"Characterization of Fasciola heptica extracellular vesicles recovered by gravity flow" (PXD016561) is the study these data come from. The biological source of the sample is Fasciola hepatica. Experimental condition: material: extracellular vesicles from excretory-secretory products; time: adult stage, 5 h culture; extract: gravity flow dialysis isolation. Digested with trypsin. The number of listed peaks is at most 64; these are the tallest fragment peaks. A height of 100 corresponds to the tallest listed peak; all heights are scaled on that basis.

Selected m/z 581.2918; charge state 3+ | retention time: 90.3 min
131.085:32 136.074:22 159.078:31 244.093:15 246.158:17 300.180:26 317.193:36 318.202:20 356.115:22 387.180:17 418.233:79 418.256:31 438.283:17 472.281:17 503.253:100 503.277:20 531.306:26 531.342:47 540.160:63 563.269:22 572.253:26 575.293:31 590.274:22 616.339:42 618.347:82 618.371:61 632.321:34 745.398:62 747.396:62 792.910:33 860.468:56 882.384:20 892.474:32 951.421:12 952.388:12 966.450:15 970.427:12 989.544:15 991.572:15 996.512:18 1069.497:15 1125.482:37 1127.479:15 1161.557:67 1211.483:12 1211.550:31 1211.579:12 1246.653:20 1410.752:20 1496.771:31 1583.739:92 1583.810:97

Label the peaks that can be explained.
mz,ion
246.158,y_2+ +AR
317.193,y_3+ +A
418.233,y_4+ +T
618.347,y_6+ +SL
747.396,y_7+ +E
860.468,y_8+ +L
989.544,y_9+ +E
1246.653,y_11+ +EK
1496.771,y_13+ +SY
1583.810,y_14+ +S
159.078,b_2+ +SA
882.384,b_8+
1211.550,b_11+ +LES
575.293,precursor-H2O+++
136.074,Imm-Y

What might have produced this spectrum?
  SASSYEKELESLTAAR - firm, 99%

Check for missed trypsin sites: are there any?
1, C-terminal to K7.

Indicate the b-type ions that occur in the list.
b2, b8 and b11.

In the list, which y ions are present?
y2, y3, y4, y6, y7, y8, y9, y11, y13 and y14.